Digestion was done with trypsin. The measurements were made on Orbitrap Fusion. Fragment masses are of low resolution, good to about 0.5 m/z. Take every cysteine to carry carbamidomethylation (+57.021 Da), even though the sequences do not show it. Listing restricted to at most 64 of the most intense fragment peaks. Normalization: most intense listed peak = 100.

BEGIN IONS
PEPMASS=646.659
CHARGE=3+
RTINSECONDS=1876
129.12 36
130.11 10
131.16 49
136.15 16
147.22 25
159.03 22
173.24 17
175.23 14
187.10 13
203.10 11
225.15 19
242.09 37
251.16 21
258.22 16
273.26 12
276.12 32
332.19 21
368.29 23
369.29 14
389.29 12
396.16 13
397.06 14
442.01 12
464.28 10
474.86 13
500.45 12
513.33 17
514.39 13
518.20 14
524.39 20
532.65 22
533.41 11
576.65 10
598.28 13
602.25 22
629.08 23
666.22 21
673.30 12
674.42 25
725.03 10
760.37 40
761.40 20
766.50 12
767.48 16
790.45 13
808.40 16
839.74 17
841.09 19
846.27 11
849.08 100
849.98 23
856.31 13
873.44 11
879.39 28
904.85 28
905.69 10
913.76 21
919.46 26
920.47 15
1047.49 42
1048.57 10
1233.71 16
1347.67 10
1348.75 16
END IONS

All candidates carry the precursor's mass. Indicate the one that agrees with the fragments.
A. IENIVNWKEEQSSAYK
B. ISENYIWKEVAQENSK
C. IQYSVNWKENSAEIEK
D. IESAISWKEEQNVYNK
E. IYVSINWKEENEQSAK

Option C: IQYSVNWKENSAEIEK. Counting the matched b and y ions gives 1 for A, 4 for B, 15 for C, 5 for D and 2 for E.

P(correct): 0.99
Fragment ions: y1-18 at 129.12, immonium Y at 136.15, y1 at 147.22, immonium W at 159.03, b2 at 242.09, y2 at 276.12, y3 at 389.29, y4 at 518.20, y9(2+) at 524.39, y11(2+) at 674.42, b13-18(2+) at 766.50, y13(2+) at 767.48, y7 at 790.45, y14(2+) at 849.08, b7-18 at 873.44, y8 at 919.46, y8 isotope at 920.47, y9 at 1047.49, y9 isotope at 1048.57, y10 at 1233.71, y11 at 1347.67